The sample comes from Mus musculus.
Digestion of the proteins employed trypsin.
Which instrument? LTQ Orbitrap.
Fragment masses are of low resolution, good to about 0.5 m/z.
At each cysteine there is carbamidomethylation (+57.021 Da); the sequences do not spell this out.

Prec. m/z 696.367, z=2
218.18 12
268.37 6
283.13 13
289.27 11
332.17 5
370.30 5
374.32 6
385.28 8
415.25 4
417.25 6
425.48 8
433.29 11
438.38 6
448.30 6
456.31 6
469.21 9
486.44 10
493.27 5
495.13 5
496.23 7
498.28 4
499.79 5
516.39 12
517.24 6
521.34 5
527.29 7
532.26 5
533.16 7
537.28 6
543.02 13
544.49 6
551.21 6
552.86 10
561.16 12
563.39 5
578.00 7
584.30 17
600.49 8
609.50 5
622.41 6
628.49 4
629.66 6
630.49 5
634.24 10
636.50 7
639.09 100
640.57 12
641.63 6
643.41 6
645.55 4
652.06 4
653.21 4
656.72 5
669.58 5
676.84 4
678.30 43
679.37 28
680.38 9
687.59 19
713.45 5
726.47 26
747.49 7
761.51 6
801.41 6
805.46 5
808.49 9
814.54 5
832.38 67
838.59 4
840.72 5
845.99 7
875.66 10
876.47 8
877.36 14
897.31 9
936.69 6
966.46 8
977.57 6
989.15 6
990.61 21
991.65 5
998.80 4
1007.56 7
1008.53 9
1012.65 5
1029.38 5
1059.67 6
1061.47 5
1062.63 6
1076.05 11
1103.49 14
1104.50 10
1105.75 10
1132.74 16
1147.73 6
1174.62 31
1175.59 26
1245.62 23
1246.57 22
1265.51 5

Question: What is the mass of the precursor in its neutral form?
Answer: The calculation (m/z − 1.00728) × 2 returns 1390.719 Da.

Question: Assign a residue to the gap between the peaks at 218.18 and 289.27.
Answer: Gap: 71.09 | Match: alanine (A) | Residue mass: 71.04

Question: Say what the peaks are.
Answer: 218.18: y2 +AK | 289.27: y3 +A | 516.39: y5 +NI | 808.49: y7 +YE | 1007.56: y9 +AQ | 639.09: y11++ +IR | 456.31: b4 | 584.30: b5 +Q | 747.49: b6 +Y | 876.47: b7 +E | 1103.49: b9 +NI | 1174.62: b10 +A | 1245.62: b11 +A | 990.61: b8 or y9-NH3 | 687.59: p-H2O++ | 517.24: y5 isotope | 1104.50: b9 isotope | 1175.59: b10 isotope | 1246.57: b11 isotope

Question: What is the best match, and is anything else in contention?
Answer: DIRAQYENIAAK
Match probability: 0.99
Lower-ranked matches: none

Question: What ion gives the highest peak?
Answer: The ion at m/z 639.09 is y11++, corresponding to the last 11 residues (IRAQYENIAAK), charge 2+.

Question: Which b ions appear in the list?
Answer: b4, b5, b6, b7, b9, b10 and b11.

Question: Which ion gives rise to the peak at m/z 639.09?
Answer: The ion y11++ accounts for m/z 639.09: the last 11 residues (IRAQYENIAAK), charge 2+.

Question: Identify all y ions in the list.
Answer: y2, y3, y5, y7, y9 and y11.